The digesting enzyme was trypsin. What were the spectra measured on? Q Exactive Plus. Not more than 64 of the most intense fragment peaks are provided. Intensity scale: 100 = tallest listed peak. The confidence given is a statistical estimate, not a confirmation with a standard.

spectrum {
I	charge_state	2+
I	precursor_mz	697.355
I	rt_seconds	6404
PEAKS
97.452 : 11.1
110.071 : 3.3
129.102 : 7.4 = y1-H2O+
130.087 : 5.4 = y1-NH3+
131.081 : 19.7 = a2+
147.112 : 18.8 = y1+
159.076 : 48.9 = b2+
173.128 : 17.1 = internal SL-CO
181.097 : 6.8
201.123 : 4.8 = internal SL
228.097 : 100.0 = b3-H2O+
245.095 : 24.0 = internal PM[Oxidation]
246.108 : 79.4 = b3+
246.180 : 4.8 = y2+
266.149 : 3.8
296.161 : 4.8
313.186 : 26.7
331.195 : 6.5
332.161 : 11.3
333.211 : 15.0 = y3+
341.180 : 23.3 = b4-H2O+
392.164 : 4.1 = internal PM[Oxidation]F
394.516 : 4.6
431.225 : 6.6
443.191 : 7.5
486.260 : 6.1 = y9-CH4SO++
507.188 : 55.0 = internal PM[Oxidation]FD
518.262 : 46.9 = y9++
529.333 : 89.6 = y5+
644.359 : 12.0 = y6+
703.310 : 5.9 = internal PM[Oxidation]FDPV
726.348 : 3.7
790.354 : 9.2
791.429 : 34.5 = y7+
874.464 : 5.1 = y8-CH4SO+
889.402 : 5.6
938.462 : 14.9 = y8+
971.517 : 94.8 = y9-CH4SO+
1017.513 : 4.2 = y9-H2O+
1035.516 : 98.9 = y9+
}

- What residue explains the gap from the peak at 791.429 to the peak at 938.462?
  Difference 147.033, in line with methionine (M) with oxidation (residue mass 147.035).

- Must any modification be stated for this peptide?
  Yes. To be listed: oxidation on M6.

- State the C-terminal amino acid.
  It is lysine (K).

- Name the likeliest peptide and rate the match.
  SASLPM[Oxidation]FDPVSVK
Posterior probability: 0.99

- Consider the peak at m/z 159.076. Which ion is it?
  The identity of the m/z 159.076 peak is b2+: the first 2 residues (SA), charge 1+.